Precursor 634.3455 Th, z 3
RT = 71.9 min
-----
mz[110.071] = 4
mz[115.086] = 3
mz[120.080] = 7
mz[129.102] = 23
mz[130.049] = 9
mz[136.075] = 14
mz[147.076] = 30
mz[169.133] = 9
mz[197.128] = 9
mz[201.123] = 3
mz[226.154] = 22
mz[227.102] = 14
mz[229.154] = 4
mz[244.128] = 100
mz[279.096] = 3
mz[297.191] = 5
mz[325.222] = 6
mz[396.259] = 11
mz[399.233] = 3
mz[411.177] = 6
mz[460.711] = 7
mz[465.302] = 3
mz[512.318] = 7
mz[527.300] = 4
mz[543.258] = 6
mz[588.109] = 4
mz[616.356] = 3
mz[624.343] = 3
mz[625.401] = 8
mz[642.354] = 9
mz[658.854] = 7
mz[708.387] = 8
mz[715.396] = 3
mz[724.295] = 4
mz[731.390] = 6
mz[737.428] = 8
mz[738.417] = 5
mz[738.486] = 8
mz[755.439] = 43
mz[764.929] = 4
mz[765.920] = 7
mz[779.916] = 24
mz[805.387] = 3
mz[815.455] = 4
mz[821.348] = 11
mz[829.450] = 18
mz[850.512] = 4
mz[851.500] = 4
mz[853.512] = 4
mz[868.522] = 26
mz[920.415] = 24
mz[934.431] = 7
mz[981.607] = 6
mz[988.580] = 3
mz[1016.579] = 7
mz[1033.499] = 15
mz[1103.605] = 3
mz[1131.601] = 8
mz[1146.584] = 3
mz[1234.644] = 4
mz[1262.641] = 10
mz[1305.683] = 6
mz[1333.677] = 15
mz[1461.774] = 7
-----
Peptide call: VPKAMDYDLLLRLEPQ
Estimated confidence: secure
Chemical formula: C86H141N21O25S
Calculated mass: 1900.0128 Da
Error: +1.0 ppm
Cleavages seen: 13 of 15
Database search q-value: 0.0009
Protein: Laminin subunit beta-2 (LAMB2, P55268)
Residues the ladder does not order: V1-P2, D6-Y7
Annotated peaks: y1-NH3 at 130.049, Imm-Y at 136.075, y1 at 147.076, a2 at 169.133, b2 at 197.128, internal PK at 226.154, y2-NH3 at 227.102, y2 at 244.128, internal DY at 279.096, internal PKA at 297.191, b3 at 325.222, b4 at 396.259, internal RLE at 399.233, b8^2 at 460.711, internal LRLE at 512.318, b5 at 527.300, internal PKAMD at 543.258, y5-H2O at 624.343, y5 at 642.354, b12^2 at 708.387, y6-H2O at 737.428, y6-NH3 at 738.417, y6 at 755.439, b13^2 at 764.929, b7 at 805.387, b14^2 at 829.450, y7-H2O at 850.512, y7-NH3 at 851.500, y7 at 868.522, b8 at 920.415, y8 at 981.607, b9 at 1033.499, b10 at 1146.584

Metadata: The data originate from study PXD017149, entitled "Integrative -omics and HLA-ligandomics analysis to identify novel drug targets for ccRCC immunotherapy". Derived from Homo sapiens. HLA class I (W6/32) and class II (Tü39, L243) peptide complexes immunoaffinity purified from tissue; peptides analysed by reversed-phase nanoLC-MS/MS on LTQ Orbitrap, five technical replicates per sample; Proteome Discoverer search, unspecific cleavage, 5% FDR. Recorded for this sample: material: tumor tissue; clinical group: clear cell renal cell carcinoma; extract: HLA class II peptides (Tü39 and L243 immunoprecipitation). The workflow contained no protease digestion step. Acquired on LTQ Orbitrap with HCD.